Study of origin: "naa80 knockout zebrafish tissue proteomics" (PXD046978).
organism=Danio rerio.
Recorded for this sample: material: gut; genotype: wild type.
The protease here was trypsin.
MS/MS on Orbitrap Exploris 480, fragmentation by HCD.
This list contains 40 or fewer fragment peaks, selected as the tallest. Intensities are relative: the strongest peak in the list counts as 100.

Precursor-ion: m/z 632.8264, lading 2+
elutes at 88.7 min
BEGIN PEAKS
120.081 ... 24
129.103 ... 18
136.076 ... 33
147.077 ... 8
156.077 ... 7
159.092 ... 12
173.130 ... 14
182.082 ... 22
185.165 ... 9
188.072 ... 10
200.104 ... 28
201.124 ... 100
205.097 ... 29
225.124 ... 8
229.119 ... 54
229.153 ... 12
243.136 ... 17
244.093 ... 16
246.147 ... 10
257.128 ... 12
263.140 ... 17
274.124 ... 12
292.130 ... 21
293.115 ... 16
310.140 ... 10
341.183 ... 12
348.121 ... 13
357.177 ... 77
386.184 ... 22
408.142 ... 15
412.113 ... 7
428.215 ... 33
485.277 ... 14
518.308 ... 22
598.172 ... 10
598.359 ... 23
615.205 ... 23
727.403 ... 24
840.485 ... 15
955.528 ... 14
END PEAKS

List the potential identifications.
KNEILELDQY
ID confidence: 99%

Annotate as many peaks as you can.
m/z 357.177: int. NEI
m/z 136.076: imm(Y)
m/z 727.403: b6
m/z 598.359: b5
m/z 182.082: y1
m/z 292.130: y2-H2O
m/z 293.115: y2-NH3
m/z 840.485: b7
m/z 408.142: y3-NH3
m/z 485.277: b4
m/z 955.528: b8
m/z 310.140: y2

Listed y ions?
y1 and y2.

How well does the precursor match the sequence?
A theoretical m/z of 632.8246 puts the error at +2.8 ppm.

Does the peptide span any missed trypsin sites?
It contains 1, located after K1.